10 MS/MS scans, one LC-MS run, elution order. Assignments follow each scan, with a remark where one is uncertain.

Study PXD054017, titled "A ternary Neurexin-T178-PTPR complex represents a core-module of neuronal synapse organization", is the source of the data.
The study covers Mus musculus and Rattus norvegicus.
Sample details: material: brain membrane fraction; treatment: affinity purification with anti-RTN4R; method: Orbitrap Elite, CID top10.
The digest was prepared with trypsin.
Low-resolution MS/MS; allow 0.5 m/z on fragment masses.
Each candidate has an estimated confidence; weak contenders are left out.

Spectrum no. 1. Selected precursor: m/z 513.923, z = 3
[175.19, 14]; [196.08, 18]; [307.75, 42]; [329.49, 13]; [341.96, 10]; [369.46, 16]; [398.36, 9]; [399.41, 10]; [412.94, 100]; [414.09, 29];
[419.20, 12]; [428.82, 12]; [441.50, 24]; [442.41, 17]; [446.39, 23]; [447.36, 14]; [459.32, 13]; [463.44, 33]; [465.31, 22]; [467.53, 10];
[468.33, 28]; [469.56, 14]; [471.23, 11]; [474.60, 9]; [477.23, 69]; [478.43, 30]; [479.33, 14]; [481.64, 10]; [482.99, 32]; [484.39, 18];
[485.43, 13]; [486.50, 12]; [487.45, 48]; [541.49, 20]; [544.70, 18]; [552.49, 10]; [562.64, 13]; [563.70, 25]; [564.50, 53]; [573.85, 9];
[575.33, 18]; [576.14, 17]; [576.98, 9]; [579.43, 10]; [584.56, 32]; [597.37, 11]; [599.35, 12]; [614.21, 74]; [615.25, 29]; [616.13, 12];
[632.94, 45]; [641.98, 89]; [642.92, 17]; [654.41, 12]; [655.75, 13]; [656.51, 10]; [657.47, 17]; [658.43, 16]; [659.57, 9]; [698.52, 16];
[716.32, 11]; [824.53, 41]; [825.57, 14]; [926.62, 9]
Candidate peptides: {"[+27.9949]-TKDELTPLHC[+57.0215]AAR": "55%", "TK[+27.9949]DELTPLHC[+57.0215]AAR": "25%", "T[+27.9949]KDELTPLHC[+57.0215]AAR": "5%"}
The doubt is over which residue is modified.
Peaks accounted for, taking the likeliest candidate:
- y7++, 412.94
- y11++, 641.98
- y5, 614.21
- y4, 477.23
- y5++, 307.75
- y7, 824.53
- y8++, 463.44
- y10++, 584.56
- y4 isotope, 478.43
- y1, 175.19
- y7 isotope, 825.57
- b6, 716.32
- b5-H2O or y5-NH3, 597.37
- b8, 926.62

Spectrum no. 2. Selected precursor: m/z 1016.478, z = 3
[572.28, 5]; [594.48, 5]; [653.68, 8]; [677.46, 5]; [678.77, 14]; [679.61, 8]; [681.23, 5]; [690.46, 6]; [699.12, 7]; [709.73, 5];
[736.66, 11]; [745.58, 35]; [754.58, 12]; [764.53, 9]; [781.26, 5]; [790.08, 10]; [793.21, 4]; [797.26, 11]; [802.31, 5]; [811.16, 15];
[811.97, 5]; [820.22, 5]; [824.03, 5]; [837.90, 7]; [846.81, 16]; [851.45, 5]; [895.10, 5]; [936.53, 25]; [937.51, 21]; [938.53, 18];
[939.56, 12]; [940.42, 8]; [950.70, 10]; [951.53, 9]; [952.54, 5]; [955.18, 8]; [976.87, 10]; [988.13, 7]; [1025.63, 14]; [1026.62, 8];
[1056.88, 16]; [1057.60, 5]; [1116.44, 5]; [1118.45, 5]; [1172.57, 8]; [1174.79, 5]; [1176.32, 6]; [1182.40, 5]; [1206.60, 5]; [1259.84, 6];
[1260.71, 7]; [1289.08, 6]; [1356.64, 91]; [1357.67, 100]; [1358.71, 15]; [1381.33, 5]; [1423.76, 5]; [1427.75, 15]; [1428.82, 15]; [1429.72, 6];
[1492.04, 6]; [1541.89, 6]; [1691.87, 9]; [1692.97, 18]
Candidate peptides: {"[+27.9949]-SSPKEELHPTASSQLAPSFSSSSSSSSGPR": "30%"}
Peaks accounted for:
- y14, 1356.64
- b14-H2O++, 745.58
- b8, 936.53
- b16++, 846.81
- y22++, 1056.88
- b15++, 811.16
- y15, 1427.75
- y15 isotope, 1428.82
- y11, 1025.63
- b14++, 754.58
- b16, 1691.87
- y8, 764.53
- y12, 1172.57
- y11 isotope, 1026.62
- b13++, 690.46
- y9, 851.45
- y7, 677.46
- b17++, 895.10
- y6-H2O, 572.28

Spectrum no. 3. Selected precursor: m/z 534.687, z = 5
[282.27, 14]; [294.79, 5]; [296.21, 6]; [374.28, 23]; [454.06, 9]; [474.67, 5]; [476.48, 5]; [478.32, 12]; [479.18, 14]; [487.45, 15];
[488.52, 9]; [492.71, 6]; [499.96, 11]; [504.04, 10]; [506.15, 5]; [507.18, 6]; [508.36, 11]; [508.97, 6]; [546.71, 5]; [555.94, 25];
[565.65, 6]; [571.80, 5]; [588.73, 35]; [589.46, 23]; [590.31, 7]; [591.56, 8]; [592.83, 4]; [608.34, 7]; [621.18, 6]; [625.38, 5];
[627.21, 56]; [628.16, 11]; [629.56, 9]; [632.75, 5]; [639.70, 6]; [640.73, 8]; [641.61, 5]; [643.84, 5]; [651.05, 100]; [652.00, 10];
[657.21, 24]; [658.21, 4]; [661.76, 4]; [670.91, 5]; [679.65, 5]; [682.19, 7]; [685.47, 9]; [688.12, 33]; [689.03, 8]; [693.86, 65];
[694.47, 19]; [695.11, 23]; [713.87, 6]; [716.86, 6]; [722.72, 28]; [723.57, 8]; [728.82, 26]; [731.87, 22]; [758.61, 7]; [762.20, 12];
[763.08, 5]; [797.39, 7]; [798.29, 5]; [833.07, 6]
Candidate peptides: {"[+27.9949]-KHALLEADVAAHQDRIDGITIQAR": "70%"}
Peaks accounted for:
- y18+++, 651.05
- y12++ or y19+++, 693.86
- y17+++, 627.21
- y5 or y16+++, 588.73
- y15+++, 555.94
- b18+++, 657.21
- y3, 374.28
- y4, 487.45
- b4, 478.32
- y13++, 762.20
- b8++, 454.06
- y11++, 629.56
- b5, 591.56
- y7, 758.61

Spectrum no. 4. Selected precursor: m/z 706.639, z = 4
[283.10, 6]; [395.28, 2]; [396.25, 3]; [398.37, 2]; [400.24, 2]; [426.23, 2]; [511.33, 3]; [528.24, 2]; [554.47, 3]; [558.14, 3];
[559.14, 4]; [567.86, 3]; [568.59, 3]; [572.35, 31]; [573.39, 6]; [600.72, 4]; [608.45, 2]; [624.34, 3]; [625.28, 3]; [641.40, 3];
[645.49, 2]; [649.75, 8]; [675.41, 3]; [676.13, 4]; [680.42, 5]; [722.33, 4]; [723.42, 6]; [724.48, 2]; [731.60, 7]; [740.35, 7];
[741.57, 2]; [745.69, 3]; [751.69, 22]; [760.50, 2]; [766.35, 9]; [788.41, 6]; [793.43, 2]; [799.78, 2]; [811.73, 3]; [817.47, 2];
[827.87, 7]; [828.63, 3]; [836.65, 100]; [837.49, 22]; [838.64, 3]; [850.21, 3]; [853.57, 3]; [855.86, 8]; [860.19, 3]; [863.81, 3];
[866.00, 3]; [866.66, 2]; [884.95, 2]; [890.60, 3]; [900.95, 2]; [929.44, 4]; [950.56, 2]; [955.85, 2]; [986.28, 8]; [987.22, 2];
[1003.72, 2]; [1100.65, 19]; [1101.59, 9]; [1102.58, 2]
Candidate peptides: {"[+27.9949]-AENGKLVINGKPITIFQERDPTNIK": "85%"}
Chemical formula: C125H207N35O39
Residues the ladder does not order: A1-G4, N9-K11, P12-I13, T14-F16, Q17-D20, P21-N23, I24-K25
Peaks accounted for:
- y14++, 836.65
- y5, 572.35
- b20+++, 751.69
- y9, 1100.65
- y9 isotope, 1101.59
- y20+++, 766.35
- b23+++, 855.86
- y17++, 986.28
- y12++, 731.60
- b7, 740.35
- y5 isotope, 573.39
- b6, 641.40
- b4, 400.24
- b5, 528.24

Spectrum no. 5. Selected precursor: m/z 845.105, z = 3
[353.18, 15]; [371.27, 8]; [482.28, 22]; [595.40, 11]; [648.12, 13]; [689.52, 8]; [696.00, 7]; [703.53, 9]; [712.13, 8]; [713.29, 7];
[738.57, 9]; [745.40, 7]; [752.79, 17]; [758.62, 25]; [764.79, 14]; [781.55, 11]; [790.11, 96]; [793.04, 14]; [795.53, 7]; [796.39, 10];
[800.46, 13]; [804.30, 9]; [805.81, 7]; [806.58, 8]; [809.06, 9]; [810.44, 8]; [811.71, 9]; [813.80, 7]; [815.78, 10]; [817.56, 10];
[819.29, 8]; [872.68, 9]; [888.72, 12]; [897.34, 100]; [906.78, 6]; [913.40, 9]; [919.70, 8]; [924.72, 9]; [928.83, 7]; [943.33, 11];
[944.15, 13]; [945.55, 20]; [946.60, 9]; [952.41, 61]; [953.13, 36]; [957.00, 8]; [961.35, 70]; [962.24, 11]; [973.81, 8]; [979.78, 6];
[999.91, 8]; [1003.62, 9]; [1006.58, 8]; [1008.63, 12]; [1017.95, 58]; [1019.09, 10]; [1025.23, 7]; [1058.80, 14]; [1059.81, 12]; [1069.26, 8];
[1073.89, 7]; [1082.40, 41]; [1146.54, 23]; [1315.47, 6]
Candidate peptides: {"ELQELQTIK[+27.9949]QHVLQQQQEER": "40%", "ELQELQT[+27.9949]IKQHVLQQQQEER": "40%"}
The doubt is over which residue is modified.
Peaks accounted for, taking the likeliest candidate:
- y14++, 897.34
- y12++, 790.11
- y15++, 961.35
- y16++, 1017.95
- y17++, 1082.40
- y18++, 1146.54
- b4-H2O, 482.28
- y7, 945.55
- b3-H2O, 353.18
- y18+++, 764.79
- y10++, 648.12
- b5-H2O, 595.40
- y6, 817.56
- y7 isotope, 946.60
- b12++, 738.57
- y11++, 712.13
- b3, 371.27

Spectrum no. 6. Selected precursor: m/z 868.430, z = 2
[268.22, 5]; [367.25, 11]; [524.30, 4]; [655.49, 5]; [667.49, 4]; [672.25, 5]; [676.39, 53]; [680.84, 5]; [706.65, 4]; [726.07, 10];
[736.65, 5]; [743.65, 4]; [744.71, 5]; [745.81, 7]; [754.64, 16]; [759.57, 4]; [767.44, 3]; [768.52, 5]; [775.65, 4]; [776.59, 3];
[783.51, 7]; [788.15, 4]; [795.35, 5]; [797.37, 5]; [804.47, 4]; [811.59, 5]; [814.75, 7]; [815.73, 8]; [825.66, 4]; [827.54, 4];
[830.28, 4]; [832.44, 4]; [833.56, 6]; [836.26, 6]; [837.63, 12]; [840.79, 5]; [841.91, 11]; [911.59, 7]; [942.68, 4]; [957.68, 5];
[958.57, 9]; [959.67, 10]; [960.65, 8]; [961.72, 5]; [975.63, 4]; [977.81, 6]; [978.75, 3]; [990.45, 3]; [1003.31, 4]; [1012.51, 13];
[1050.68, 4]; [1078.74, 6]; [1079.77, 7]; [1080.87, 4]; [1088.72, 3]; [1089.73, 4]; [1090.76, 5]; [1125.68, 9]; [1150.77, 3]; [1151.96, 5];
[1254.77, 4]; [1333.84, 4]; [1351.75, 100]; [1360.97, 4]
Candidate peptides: {"ALTVPELTQQMFDS[+27.9949]K": "85%"}
Chemical formula: C76H122N18O26S
Residues the ladder does not order: A1-T3, F12-K15
Peaks accounted for:
- y11, 1351.75
- y11++, 676.39
- y8, 1012.51
- b4-H2O, 367.25
- y12++, 726.07
- y9, 1125.68
- y7, 911.59
- y6, 783.51
- y5, 655.49
- b3-H2O, 268.22
- b8, 825.66
- y4, 524.30
- y10, 1254.77
- y11-H2O, 1333.84

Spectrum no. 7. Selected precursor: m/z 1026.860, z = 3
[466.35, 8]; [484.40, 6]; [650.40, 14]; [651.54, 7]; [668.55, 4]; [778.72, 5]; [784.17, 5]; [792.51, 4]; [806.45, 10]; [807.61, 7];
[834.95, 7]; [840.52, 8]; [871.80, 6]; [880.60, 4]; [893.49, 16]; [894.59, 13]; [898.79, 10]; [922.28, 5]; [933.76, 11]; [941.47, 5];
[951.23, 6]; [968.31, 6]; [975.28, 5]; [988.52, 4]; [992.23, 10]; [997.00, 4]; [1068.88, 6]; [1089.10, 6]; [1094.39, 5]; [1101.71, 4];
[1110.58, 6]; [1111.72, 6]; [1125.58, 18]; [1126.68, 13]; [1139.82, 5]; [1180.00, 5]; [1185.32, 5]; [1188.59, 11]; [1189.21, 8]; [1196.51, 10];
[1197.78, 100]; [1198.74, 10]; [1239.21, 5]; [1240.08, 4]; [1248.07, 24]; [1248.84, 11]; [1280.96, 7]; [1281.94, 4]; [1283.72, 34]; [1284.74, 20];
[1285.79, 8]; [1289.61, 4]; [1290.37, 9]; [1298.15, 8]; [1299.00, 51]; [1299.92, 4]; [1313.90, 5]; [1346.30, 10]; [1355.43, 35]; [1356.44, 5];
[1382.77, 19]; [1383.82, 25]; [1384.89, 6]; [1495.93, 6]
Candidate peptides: {"[+27.9949]-TLKLTTPTYGDLNHLVSATMSGVTTC[+57.0215]LR": "35%"}
Peaks accounted for:
- y12, 1283.72
- y23++, 1248.07
- y12 isotope, 1284.74
- y13, 1382.77
- y10, 1125.58
- y8, 893.49
- y5, 650.40
- y10 isotope, 1126.68
- y11, 1196.51
- y7, 806.45
- b16++, 898.79
- y24++, 1298.15
- b4-H2O, 466.35
- y5 isotope, 651.54
- y20-H2O++, 1089.10
- y14, 1495.93
- b4, 484.40

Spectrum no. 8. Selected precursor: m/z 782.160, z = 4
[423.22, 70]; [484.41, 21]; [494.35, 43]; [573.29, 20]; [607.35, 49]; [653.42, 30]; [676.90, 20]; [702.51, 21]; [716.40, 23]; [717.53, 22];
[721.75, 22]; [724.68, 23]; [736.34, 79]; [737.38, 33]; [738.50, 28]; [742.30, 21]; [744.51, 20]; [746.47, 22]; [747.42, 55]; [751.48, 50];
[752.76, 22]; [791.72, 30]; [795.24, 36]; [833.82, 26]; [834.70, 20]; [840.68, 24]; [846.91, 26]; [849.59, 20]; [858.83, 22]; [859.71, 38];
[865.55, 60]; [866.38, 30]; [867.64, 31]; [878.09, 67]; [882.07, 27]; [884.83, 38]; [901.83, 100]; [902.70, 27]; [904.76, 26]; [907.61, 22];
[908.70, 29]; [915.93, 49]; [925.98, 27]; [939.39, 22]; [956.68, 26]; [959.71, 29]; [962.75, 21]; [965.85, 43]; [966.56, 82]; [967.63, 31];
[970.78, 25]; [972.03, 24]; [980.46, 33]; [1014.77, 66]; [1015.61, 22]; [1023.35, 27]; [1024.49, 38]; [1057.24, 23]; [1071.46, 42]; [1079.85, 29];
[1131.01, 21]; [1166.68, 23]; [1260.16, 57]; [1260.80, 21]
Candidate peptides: {"VLDELTLTKADLEM[+15.9949]QIESLTEELAYLK at M+1": "60%", "VLDELTLTKADLEM[+15.9949]Q[+0.9840]IESLTEELAYLK": "25%"}
Either deamidation, or the instrument picked a heavier isotope.
Peaks accounted for, taking the likeliest candidate:
- y8, 966.56
- y6, 736.34
- y3, 423.22
- y7, 865.55
- y19+++, 747.42
- y5, 607.35
- b16++, 915.93
- y4, 494.35
- b14++, 795.24
- y6 isotope, 737.38
- b17++, 980.46
- y8 isotope, 967.63
- b6-H2O, 653.42
- y7 isotope, 866.38
- y10, 1166.68
- b13++, 721.75
- b15++, 858.83

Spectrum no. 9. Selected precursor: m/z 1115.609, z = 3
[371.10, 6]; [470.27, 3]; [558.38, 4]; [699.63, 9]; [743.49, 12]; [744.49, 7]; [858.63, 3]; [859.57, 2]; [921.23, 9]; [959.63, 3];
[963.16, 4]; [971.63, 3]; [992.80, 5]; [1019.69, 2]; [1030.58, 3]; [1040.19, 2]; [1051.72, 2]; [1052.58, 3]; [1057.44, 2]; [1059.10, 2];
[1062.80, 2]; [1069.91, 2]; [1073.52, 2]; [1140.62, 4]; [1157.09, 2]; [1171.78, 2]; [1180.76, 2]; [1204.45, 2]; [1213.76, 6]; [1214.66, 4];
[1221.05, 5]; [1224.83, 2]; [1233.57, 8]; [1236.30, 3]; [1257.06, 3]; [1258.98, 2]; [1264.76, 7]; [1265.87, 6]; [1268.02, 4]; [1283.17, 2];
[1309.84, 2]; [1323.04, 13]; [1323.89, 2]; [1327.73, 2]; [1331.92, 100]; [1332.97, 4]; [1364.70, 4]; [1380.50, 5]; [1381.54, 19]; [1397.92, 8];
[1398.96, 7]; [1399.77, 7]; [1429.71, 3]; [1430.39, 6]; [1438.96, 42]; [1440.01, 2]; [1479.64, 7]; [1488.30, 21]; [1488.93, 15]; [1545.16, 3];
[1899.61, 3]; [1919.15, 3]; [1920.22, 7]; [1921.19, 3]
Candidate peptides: {"[+27.9949]-TGAIVDVPVGEELLGRVVDALGNAIDGKGPIGSK": "35%"}
Peaks accounted for:
- y30++, 1488.30
- y27-NH3++, 1323.04
- y8, 743.49
- y28+++, 921.23
- y15++, 699.63
- y15, 1397.92
- y25++, 1233.57
- y8 isotope, 744.49
- y15 isotope, 1398.96
- y13, 1213.76
- b4, 371.10
- y6, 558.38
- y13 isotope, 1214.66
- y10, 971.63
- b5, 470.27

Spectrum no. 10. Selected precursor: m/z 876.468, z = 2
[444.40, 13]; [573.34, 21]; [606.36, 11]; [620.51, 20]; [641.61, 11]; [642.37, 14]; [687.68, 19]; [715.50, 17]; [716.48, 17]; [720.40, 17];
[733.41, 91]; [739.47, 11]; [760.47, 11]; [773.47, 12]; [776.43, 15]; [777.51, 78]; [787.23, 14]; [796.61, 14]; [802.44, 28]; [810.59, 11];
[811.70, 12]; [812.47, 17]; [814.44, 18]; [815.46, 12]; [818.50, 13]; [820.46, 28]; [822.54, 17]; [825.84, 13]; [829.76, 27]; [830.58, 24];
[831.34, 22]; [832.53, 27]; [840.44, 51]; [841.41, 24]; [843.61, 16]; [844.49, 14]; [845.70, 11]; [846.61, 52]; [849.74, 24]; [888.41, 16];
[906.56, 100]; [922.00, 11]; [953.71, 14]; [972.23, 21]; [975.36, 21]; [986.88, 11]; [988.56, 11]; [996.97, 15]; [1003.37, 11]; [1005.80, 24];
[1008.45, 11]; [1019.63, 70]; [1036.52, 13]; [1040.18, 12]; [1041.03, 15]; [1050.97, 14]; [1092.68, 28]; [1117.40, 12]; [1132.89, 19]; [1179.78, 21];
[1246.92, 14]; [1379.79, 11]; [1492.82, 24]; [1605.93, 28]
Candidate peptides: {"[+27.9949]-TTFQNLIEGFEALLK": "85%"}
Chemical formula: C81H126N18O25
Residues the ladder does not order: T1-Q4
Peaks accounted for:
- y8, 906.56
- b6, 733.41
- y7, 777.51
- y9, 1019.63
- b7, 846.61
- b14, 1605.93
- b13, 1492.82
- b8, 975.36
- y5, 573.34
- b10, 1179.78
- b5, 620.51
- y10, 1132.89
- y6, 720.40
- b6-H2O, 715.50
- y11, 1246.92
- y4, 444.40
- b12, 1379.79
- y7-NH3, 760.47